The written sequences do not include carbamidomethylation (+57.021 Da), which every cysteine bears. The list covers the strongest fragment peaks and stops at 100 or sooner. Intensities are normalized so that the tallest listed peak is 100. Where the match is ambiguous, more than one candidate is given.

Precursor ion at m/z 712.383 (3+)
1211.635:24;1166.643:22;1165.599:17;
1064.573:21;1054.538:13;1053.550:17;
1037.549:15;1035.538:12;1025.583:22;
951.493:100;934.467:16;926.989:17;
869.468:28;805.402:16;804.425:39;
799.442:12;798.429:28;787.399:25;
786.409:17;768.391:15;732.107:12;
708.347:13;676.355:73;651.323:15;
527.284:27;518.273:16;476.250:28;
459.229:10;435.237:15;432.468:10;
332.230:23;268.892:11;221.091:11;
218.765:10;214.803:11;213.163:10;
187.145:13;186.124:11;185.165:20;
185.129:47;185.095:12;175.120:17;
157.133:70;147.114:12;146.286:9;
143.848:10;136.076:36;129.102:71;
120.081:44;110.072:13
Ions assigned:
| m/z | ion |
|---|---|
| 951.493 | y8 |
| 676.355 | y6 |
| 129.102 | y1-18 |
| 157.133 | a2 |
| 185.129 | b2 |
| 120.081 | Imm-F |
| 804.425 | y7 |
| 476.250 | y8^2 |
| 798.429 | b7 |
| 869.468 | b8 |
| 527.284 | b10-18^2 |
| 787.399 | y7-17 |
| 332.230 | y3 |
| 1166.643 | b11-18 |
| 1064.573 | y9 |
| 786.409 | y7-18 |
| 1053.550 | b10-18 |
| 1165.599 | y10 |
| 934.467 | y8-17 |
| 435.237 | b8^2 |
| 1054.538 | b10-17 |
| 147.114 | y1 |
| 186.124 | int(GK) |
Assignment: ALVKEEQATTIFQSEQGKK
How sure: 0.99
Mods: none
Molecular formula: C93H155N25O32
Intensity explained: 66%
Cleavages seen: 10 of 18
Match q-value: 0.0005
Organism: Homo sapiens
Neutral mass: 2134.127 Da
Residues whose order the peaks leave open: A1-L2, V3-Q7, S14-Q16, G17-K18

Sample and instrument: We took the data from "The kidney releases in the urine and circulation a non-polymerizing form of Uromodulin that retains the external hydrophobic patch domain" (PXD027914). The material is from Homo sapiens. Sample details: material: urine; method: Orbitrap Exploris 480, FAIMS 3 compensation voltages, 180 min gradient. The peptides result from digestion with trypsin. Peptides were fragmented with HCD.